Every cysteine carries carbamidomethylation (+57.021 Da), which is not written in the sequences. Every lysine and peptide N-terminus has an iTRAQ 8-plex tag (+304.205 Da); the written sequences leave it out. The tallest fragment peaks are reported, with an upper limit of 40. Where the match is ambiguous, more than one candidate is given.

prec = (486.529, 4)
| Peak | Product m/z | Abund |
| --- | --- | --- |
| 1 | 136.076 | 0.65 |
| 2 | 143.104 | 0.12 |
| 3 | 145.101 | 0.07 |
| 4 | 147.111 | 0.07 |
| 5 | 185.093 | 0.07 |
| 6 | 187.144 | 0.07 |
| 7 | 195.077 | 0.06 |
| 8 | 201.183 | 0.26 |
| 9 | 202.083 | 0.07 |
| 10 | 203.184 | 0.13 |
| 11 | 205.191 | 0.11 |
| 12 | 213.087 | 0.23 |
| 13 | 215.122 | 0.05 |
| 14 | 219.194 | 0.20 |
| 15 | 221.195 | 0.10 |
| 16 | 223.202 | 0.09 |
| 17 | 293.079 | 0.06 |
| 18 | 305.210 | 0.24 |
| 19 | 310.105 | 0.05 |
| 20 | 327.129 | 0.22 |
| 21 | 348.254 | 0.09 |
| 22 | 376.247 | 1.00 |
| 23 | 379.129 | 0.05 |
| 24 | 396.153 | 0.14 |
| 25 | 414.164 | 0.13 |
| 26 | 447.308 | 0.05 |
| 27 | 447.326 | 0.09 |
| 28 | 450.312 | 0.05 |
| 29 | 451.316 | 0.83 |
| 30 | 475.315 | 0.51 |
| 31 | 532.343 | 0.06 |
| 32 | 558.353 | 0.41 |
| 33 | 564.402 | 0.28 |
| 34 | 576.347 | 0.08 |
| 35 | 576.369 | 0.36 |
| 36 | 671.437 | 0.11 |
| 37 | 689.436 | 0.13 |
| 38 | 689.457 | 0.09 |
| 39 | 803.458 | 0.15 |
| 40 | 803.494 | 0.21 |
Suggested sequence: AVTLNPDNSYIK - very high, 99%
Bonds covered: 7 of 11
Protein match: Interferon induced protein with tetratricopeptide repeats 5 (IFIT5, A0ABI7WJU7)
Protein's organism: Felis catus
Observed mass: 1942.087 Da
Order taken from the database: P6-Y10
Peak annotations: [(136.076, "imm(Y)"), (185.093, "PD-CO internal"), (202.083, "NS internal"), (213.087, "PD internal"), (305.210, "whole tag"), (327.129, "NPD internal"), (348.254, "a1"), (376.247, "b1"), (414.164, "PDNS internal"), (447.326, "a2"), (451.316, "y1"), (475.315, "b2"), (558.353, "b3-H2O"), (564.402, "y2"), (576.369, "b3"), (671.437, "b4-H2O"), (689.457, "b4"), (803.494, "b5")]

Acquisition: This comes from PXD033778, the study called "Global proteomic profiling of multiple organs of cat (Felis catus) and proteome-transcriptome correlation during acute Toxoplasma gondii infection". Sample: Felis catus. Sample details: time: 7 days post-infection. Digestion was done with trypsin. Tandem mass spectra were obtained on TripleTOF 5600.